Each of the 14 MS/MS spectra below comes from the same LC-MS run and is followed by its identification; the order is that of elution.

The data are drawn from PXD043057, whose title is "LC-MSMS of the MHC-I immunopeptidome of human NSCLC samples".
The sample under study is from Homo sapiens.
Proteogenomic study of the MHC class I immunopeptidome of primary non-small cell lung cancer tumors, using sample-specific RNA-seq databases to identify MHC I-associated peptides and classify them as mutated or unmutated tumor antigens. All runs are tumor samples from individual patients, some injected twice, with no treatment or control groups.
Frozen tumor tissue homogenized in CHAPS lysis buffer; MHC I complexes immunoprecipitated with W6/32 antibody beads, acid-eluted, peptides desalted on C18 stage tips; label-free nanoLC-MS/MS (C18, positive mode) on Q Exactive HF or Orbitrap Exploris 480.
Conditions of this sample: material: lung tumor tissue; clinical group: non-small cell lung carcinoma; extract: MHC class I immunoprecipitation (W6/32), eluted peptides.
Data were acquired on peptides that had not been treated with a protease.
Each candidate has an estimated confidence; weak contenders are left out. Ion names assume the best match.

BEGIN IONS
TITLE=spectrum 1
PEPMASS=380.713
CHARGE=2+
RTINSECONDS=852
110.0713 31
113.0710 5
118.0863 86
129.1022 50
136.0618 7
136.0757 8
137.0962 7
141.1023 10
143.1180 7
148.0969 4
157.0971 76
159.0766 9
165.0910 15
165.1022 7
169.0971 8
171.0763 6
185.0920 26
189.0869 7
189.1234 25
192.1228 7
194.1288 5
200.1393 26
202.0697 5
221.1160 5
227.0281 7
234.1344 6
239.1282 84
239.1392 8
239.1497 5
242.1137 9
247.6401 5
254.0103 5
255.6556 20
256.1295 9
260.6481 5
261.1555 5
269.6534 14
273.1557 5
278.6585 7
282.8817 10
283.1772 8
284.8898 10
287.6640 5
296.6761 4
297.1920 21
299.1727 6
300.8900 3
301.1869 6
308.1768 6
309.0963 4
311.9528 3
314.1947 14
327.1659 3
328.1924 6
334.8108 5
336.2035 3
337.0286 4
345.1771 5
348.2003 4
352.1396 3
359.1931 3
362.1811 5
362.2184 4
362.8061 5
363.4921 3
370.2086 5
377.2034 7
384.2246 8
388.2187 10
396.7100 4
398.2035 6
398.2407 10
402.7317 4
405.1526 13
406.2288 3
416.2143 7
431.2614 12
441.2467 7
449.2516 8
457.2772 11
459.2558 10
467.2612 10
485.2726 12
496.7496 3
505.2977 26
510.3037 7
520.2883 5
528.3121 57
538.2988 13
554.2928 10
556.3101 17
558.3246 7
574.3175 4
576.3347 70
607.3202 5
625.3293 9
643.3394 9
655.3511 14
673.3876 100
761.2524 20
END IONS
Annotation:
118.0863: y1
189.1234: y2
377.2034: y4
505.2977: y5
576.3347: y6
673.3876: y7
185.0920: b2
256.1295: b3
384.2246: b4
485.2726: b5
643.3394: b7
359.1931: y4-18
558.3246: y6-18
328.1924: y7-18^2+
467.2612: b5-18
234.1344: b5-18^2+
554.2928: b6-18
625.3293: b7-18
157.0971: a2
457.2772: a5
283.1772: internal AKT-18
297.1920: internal PAK
301.1869: internal AKT
388.2187: internal AKTS
398.2407: internal PAKT
556.3101: internal PAKTSA
Peptide call: SPAKTSAV
Est. probability: 0.99

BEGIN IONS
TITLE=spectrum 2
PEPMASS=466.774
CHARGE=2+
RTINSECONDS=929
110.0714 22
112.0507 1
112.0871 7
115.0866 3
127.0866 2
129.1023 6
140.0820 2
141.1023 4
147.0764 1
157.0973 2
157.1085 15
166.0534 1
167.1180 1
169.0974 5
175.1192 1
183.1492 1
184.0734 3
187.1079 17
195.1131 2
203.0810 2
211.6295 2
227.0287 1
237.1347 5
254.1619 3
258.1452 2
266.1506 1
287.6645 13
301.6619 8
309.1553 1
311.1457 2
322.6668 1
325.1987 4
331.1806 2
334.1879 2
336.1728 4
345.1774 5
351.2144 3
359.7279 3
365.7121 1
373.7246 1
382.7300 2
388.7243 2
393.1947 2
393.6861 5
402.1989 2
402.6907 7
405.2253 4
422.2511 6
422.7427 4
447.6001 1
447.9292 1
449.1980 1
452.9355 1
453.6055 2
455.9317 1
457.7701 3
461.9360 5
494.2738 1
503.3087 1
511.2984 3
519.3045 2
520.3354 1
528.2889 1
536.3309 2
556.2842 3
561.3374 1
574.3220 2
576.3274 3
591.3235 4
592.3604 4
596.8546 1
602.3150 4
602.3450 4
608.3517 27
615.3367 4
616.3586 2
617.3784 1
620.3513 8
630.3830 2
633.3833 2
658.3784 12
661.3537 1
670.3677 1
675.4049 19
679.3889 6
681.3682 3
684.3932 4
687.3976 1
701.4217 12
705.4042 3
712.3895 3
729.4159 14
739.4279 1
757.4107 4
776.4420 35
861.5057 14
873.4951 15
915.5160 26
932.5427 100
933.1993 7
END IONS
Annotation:
187.1079: y2
258.1452: y3
511.2984: y5
608.3517: y6
679.3889: y7
776.4420: y8
388.7243: y8^2+
254.1619: b2
325.1987: b3
422.2511: b4
211.6295: b4^2+
519.3045: b5
675.4049: b6
373.7246: b7^2+
169.0974: y2-18
494.2738: y5-17
591.3235: y6-17
237.1347: b2-17
405.2253: b4-17
658.3784: b6-17
729.4159: b7-17
457.7701: precursor-18^2+
932.5427: precursor
266.1506: internal PAP
351.2144: internal PPR
112.0871: immonium R-17
Peptide call: RPAPPRAPA
Est. probability: 0.99

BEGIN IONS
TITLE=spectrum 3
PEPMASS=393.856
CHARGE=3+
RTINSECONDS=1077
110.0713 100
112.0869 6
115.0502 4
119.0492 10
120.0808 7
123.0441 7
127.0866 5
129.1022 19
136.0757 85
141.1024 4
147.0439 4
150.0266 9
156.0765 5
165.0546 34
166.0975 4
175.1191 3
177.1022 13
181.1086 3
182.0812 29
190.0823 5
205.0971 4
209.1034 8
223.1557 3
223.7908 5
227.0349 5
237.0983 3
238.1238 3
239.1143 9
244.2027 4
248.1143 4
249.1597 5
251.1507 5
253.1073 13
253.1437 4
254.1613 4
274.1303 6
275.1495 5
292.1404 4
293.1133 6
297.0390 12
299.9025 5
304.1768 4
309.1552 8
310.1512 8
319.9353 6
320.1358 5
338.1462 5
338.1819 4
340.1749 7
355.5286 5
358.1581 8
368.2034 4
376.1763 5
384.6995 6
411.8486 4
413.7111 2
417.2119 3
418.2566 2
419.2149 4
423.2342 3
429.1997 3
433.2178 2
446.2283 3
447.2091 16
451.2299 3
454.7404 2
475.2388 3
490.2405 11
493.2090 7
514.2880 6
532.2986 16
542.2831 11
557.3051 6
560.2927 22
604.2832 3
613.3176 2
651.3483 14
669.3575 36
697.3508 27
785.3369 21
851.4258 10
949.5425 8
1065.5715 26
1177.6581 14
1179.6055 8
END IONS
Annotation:
182.0812: y1
239.1143: b2
310.1512: b3
447.2091: b4
560.2927: b5
697.3508: b6
384.6995: b7^2+
293.1133: y2-18
292.1404: b3-18
429.1997: b4-18
542.2831: b5-18
340.1749: b6-18^2+
851.4258: b8-18
419.2149: a4
532.2986: a5
669.3575: a6
181.1086: internal AH-28
209.1034: internal AH
223.1557: internal HI-28
251.1507: internal HI
423.2342: internal TAHI
110.0713: immonium H
136.0757: immonium Y
Peptide call: HTAHIHATEY
Est. probability: 0.99

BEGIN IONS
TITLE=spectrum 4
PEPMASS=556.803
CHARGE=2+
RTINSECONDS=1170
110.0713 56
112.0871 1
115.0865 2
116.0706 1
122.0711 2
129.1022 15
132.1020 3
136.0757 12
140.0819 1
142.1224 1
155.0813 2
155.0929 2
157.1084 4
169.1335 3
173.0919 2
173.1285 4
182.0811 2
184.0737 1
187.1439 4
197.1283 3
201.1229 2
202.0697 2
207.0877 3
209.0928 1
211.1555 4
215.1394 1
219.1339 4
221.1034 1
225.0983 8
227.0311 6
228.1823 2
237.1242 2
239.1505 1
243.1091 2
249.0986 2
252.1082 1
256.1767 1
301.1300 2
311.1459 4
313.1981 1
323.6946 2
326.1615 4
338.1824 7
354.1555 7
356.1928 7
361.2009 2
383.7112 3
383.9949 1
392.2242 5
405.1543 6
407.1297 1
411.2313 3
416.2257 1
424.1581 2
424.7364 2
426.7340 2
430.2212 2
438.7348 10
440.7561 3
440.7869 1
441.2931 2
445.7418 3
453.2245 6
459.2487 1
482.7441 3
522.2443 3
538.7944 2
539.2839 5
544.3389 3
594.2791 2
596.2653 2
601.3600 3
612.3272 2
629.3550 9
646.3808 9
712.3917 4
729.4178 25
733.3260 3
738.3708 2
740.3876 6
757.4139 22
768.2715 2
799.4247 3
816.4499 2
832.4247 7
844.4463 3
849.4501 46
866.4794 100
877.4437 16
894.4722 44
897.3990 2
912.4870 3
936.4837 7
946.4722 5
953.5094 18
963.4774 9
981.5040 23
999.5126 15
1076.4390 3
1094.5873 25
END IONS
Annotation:
132.1020: y1
219.1339: y2
356.1928: y3
256.1767: b2
313.1981: b3
441.2931: b4
629.3550: b6
757.4139: b7
894.4722: b8
981.5040: b9
201.1229: y2-18
338.1824: y3-18
239.1505: b2-17
612.3272: b6-17
740.3876: b7-17
877.4437: b8-17
438.7348: b8-18^2+
482.7441: b9-17^2+
228.1823: a2
601.3600: a6
729.4178: a7
866.4794: a8
953.5094: a9
110.0713: immonium H
112.0871: immonium R-17
Peptide call: RVGKMGQHSL
Est. probability: 0.99

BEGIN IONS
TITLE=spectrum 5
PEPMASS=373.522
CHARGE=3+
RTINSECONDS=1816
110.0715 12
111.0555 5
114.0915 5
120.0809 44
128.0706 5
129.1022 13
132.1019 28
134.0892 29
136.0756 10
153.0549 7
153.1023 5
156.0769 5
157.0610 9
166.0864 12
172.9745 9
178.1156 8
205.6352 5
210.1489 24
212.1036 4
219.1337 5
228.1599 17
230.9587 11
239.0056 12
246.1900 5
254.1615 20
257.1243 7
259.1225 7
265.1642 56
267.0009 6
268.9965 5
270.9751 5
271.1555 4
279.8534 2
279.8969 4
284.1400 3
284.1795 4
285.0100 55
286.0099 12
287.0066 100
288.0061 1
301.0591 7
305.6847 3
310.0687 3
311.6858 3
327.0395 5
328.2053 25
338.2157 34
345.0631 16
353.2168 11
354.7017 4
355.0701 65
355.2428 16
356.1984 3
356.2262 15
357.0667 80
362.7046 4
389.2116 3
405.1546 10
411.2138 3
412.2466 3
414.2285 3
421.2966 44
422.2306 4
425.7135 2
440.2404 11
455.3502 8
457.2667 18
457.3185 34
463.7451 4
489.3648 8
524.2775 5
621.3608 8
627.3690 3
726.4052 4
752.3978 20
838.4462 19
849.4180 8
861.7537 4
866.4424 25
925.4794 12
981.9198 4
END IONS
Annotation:
166.0864: y1
254.1615: b2
205.6352: b3^2+
271.1555: b4^2+
752.3978: b6
866.4424: b7
524.2775: b4-17
849.4180: b7-17
838.4462: a7
120.0809: immonium F
Peptide call: RPRMPNNSF
Est. probability: 0.90

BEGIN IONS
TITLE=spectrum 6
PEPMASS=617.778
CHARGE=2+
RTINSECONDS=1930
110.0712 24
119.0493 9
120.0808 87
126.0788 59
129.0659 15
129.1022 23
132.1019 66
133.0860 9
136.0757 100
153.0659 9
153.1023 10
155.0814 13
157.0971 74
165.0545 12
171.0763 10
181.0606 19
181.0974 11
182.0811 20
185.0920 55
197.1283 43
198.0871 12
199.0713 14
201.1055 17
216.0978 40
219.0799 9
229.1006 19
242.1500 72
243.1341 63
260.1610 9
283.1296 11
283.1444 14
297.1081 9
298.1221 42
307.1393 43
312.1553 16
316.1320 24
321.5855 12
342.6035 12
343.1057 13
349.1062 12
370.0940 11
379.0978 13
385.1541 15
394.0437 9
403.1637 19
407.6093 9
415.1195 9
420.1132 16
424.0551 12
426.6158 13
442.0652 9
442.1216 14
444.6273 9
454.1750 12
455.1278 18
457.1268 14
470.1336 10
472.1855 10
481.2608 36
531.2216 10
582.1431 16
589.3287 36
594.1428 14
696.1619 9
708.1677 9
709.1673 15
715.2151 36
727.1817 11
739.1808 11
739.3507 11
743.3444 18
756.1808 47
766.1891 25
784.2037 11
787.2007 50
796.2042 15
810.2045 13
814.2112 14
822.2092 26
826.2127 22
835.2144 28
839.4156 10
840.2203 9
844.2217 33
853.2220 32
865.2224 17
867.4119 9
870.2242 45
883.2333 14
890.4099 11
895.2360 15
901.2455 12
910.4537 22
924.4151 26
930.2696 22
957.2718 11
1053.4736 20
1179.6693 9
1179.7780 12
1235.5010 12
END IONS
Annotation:
182.0811: y1
297.1081: y2
924.4151: y8
739.3507: b6
867.4119: b7
1053.4736: b9
283.1444: a2
839.4156: a7
120.0808: immonium F
136.0757: immonium Y
Peptide call: YFGRQSQADY
Est. probability: 0.90

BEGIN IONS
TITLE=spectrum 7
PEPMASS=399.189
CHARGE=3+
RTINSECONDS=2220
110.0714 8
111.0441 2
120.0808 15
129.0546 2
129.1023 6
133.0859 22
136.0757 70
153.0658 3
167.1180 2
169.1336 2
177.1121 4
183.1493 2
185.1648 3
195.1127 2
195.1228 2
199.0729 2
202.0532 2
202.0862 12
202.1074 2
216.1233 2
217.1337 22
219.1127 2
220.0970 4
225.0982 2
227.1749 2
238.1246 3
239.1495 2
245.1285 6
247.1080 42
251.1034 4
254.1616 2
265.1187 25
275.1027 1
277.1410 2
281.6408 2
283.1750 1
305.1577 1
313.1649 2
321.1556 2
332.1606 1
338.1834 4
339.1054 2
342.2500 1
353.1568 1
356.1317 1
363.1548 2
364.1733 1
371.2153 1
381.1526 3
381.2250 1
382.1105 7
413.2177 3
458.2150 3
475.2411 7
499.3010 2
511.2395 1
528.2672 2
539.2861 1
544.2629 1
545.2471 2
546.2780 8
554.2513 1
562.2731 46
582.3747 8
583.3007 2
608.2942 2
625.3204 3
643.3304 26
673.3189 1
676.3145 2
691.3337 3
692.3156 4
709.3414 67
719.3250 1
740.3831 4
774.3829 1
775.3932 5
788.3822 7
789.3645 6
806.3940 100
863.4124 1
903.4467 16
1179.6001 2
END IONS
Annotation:
338.1834: y2
475.2411: y3
238.1246: y3^2+
562.2731: y4
281.6408: y4^2+
709.3414: y5
806.3940: y6
903.4467: y7
321.1556: y2-17
458.2150: y3-17
544.2629: y4-18
545.2471: y4-17
691.3337: y5-18
692.3156: y5-17
788.3822: y6-18
789.3645: y6-17
275.1027: b2-18
265.1187: a2
167.1180: internal PP-28
195.1127: internal PP
217.1337: internal PF-28
225.0982: internal SH
245.1285: internal PF
332.1606: internal PFS
528.2672: internal FSHR
625.3204: internal PFSHR
110.0714: immonium H
120.0808: immonium F
136.0757: immonium Y
Peptide call: EYPPFSHRY
Est. probability: 0.99

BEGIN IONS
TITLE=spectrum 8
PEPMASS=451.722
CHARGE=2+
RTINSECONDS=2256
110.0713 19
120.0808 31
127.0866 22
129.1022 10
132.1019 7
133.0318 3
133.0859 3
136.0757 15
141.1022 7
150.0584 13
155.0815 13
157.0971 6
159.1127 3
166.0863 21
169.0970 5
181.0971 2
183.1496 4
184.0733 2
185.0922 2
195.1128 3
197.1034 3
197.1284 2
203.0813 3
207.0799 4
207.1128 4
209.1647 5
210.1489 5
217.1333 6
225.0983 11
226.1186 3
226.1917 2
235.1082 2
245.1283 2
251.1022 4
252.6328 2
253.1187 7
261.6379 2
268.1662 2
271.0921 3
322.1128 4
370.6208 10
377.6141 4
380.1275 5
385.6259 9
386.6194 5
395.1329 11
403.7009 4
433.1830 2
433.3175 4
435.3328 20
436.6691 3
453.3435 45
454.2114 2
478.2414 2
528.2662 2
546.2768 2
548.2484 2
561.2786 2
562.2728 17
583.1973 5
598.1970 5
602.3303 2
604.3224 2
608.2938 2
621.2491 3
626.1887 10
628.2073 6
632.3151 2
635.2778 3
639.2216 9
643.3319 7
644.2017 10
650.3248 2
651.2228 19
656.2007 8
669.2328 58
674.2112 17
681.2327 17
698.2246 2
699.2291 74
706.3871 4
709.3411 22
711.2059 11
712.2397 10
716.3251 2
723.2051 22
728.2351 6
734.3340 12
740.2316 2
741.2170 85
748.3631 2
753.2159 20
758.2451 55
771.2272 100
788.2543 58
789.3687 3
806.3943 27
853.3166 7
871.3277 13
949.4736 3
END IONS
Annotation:
166.0863: y1
253.1187: y2
548.2484: y5
635.2778: y6
748.3631: y7
155.0815: b2
268.1662: b3
650.3248: b7
235.1082: y2-18
561.2786: b6-18
632.3151: b7-18
127.0866: a2
110.0713: immonium H
120.0808: immonium F
Peptide call: GPLSHSASF
Est. probability: 0.90

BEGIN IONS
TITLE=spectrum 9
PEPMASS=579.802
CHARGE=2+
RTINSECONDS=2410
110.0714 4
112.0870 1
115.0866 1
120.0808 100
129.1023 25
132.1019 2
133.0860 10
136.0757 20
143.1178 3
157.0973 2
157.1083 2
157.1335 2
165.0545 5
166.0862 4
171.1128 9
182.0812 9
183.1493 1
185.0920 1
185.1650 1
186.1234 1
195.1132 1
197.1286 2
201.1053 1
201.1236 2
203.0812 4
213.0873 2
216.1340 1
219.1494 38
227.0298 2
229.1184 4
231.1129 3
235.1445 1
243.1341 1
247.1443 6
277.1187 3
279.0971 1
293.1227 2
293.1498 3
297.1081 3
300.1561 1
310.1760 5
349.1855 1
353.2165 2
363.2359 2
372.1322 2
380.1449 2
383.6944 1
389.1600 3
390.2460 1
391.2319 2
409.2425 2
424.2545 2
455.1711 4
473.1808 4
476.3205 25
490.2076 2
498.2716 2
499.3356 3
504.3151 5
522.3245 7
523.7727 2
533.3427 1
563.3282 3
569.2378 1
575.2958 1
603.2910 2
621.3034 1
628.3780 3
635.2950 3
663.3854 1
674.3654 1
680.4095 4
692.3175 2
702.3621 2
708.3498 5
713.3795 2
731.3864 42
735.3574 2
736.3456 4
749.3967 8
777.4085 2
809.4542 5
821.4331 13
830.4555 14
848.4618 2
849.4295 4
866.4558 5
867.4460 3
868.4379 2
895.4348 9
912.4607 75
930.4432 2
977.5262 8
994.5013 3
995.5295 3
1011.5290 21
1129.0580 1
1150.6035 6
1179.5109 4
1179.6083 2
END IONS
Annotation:
182.0812: y1
310.1760: y2
680.4095: y5
809.4542: y6
912.4607: y7
1011.5290: y8
247.1443: b2
635.2950: b5
736.3456: b6
849.4295: b7
977.5262: b8
293.1498: y2-17
663.3854: y5-17
895.4348: y7-17
994.5013: y8-17
219.1494: a2
708.3498: a6
821.4331: a7
389.1600: internal CER
490.2076: internal CERT
499.3356: internal RTLK
112.0870: immonium R-17
120.0808: immonium F
136.0757: immonium Y
Peptide call: FVCERTLKY
Est. probability: 0.99

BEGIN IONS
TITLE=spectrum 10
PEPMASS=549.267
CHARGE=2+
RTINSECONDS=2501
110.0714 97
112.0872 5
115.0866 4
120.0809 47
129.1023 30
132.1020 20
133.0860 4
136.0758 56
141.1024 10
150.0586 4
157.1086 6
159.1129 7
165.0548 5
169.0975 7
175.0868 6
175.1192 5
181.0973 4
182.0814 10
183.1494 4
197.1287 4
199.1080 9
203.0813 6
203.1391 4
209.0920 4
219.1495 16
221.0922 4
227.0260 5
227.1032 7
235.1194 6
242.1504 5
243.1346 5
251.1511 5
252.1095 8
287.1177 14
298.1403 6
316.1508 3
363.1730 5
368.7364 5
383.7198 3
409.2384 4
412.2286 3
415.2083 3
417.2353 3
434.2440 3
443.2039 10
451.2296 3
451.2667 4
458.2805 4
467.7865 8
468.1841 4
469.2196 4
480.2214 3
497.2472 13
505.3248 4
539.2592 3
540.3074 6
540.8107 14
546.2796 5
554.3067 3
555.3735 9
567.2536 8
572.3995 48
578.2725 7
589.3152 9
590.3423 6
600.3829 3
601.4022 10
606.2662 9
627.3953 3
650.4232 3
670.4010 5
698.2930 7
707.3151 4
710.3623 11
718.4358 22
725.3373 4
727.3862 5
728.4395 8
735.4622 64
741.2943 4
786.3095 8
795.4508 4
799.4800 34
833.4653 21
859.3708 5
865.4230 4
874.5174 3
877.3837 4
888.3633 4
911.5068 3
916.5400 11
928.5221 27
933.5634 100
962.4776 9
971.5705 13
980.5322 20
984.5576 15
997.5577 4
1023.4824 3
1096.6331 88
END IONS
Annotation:
132.1020: y1
203.1391: y2
209.0920: b2
443.2039: b4
606.2662: b5
707.3151: b6
877.3837: b8-18
181.0973: a2
415.2083: a4
578.2725: a5
110.0714: immonium H
136.0758: immonium Y
Peptide call: [-17.0265]-QPPHYTTSAL
Est. probability: 0.99
Probable second peptide in the scan: APEAQQRLAL [z=2] - b2 169.0975, b3 298.1403, y5 600.3829, y6 728.4395, y7 799.4800, y8 928.5221

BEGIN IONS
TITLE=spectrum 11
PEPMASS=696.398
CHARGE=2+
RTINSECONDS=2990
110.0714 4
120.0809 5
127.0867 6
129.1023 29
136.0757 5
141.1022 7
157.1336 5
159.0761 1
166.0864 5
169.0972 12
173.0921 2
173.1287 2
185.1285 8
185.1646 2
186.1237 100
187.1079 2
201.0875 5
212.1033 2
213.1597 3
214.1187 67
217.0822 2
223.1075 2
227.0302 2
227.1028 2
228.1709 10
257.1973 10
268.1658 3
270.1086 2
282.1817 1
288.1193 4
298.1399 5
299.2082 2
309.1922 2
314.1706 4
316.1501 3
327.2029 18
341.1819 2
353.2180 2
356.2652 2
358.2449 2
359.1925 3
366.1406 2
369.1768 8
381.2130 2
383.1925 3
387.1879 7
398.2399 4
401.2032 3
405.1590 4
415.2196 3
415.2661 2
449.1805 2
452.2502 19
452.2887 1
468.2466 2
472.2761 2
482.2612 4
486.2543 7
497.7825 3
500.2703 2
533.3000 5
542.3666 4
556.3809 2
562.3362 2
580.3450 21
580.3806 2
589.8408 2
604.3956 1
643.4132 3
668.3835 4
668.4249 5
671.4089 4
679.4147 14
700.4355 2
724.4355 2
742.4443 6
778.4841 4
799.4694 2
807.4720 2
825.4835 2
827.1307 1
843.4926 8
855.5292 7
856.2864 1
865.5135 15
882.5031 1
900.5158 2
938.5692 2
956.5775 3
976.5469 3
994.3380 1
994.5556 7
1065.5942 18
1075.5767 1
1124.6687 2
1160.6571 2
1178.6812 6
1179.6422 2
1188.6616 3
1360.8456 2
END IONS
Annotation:
166.0864: y1
223.1075: y2
452.2502: y4
580.3450: y5
679.4147: y6
778.4841: y7
865.5135: y8
994.5556: y9
497.7825: y9^2+
1065.5942: y10
533.3000: y10^2+
1178.6812: y11
589.8408: y11^2+
214.1187: b2
327.2029: b3
398.2399: b4
562.3362: y5-18
976.5469: y9-18
1160.6571: y11-18
309.1922: b3-18
381.2130: b4-17
186.1237: a2
299.2082: a3
157.1336: internal IA-28
159.0761: internal TG
169.0972: internal SV-18
173.0921: internal AE-28
185.1285: internal IA
185.1646: internal VI-28
187.1079: internal SV
201.0875: internal AE
213.1597: internal VI
217.0822: internal ES
228.1709: internal VK
257.1973: internal KK
270.1086: internal AES-18
288.1193: internal AES
298.1399: internal ESV-18
314.1706: internal IAE
316.1501: internal ESV
356.2652: internal VKK
358.2449: internal KKT
387.1879: internal AESV
401.2032: internal IAES
415.2196: internal ESVV
415.2661: internal KKTG
120.0809: immonium F
Peptide call: NVIAESVVKKTGF
Est. probability: 0.99

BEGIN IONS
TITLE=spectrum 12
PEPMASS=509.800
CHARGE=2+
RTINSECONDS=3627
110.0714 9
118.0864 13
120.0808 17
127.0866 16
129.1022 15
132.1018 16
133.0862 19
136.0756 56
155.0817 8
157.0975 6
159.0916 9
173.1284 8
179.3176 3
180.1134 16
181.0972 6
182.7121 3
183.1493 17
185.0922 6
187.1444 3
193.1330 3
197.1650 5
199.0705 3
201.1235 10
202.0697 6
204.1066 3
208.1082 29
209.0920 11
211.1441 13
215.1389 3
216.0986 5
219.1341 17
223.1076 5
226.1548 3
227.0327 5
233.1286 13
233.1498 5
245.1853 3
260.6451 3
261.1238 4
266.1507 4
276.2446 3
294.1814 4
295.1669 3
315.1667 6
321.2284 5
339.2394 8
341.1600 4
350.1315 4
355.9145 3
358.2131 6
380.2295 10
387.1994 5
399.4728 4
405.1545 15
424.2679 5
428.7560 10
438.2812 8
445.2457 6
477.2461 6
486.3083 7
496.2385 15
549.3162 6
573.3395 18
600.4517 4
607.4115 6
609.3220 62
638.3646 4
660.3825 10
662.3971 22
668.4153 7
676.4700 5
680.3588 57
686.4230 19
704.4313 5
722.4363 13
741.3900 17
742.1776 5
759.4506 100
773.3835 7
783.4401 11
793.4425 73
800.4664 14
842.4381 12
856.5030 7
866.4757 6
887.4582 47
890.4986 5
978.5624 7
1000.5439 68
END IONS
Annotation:
118.0864: y1
219.1341: y2
680.3588: y6
793.4425: y7
890.4986: y8
226.1548: b2
339.2394: b3
486.3083: b4
573.3395: b5
686.4230: b6
800.4664: b7
201.1235: y2-18
315.1667: y3-18
321.2284: b3-18
668.4153: b6-18
783.4401: b7-17
358.2131: internal PIF
445.2457: internal PIFS
120.0808: immonium F
Peptide call: KPIFSLNTV
Est. probability: 0.98

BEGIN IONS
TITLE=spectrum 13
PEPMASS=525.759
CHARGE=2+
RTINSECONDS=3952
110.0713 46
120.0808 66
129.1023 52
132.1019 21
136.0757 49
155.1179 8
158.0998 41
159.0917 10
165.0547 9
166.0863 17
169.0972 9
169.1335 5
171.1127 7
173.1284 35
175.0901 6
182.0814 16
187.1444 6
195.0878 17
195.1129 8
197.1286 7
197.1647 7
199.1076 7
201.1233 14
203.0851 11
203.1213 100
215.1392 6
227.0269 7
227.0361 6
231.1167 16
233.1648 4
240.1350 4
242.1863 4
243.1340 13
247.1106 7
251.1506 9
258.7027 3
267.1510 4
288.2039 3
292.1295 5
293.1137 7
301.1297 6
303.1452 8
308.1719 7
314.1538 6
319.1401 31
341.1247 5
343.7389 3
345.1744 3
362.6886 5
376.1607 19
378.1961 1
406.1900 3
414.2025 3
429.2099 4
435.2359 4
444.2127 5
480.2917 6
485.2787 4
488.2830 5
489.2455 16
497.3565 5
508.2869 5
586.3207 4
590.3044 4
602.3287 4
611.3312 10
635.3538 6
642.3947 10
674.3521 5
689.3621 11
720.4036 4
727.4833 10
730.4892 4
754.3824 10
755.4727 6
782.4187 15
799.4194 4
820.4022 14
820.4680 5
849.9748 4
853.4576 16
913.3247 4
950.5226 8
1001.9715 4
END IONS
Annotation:
182.0814: y1
319.1401: y2
376.1607: y3
489.2455: y4
602.3287: y5
689.3621: y6
820.4022: y7
231.1167: b2
301.1297: y2-18
203.1213: a2
308.1719: internal LGH
110.0713: immonium H
136.0757: immonium Y
Peptide call: MVMSLLGHY
Est. probability: 0.99
Probable second peptide in the scan: TPAFFAERL [z=2] - y1 132.1019, b2 199.1076, y2 288.2039, y4 488.2830, y5 635.3538, y6 782.4187, y7 853.4576

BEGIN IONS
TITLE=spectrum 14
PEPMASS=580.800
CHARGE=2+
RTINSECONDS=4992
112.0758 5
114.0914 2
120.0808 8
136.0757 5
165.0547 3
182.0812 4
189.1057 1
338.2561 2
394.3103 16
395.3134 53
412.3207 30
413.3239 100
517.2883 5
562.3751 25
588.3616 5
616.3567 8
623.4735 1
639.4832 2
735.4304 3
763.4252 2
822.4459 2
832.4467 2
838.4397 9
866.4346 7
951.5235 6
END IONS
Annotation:
182.0812: y1
517.2883: b4
616.3567: b5
763.4252: b6
866.4346: b7
588.3616: a5
735.4304: a6
838.4397: a7
120.0808: immonium F
136.0757: immonium Y
Peptide call: RVFNVFCLY
Est. probability: 0.90